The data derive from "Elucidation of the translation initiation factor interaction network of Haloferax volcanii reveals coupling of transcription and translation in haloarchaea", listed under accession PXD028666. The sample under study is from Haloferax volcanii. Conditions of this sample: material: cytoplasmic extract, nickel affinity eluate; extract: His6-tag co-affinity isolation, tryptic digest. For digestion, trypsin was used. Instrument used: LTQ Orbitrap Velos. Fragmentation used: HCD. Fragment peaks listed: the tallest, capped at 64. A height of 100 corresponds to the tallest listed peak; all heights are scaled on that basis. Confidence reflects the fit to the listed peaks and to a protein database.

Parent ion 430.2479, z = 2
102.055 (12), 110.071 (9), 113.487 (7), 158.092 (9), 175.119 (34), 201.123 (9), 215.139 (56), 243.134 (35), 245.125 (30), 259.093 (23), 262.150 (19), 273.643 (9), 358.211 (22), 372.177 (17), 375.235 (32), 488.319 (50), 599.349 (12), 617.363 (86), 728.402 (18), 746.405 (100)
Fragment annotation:
  175.119 y1
  262.150 y2
  375.235 y3
  488.319 y4
  617.363 y5
  746.405 y6
  243.134 b2
  372.177 b3
  158.092 y1-17
  245.125 y2-17
  358.211 y3-17
  599.349 y5-18
  215.139 a2
  201.123 internal-LS
  259.093 internal-EE
  102.055 imm. E
Top candidate: IEELLSR
Certainty: 99%
Mods: none
Calculated monoisotopic mass: 858.4811 Da
Explained intensity: 93%
Backbone bonds with an ion: 6 of 6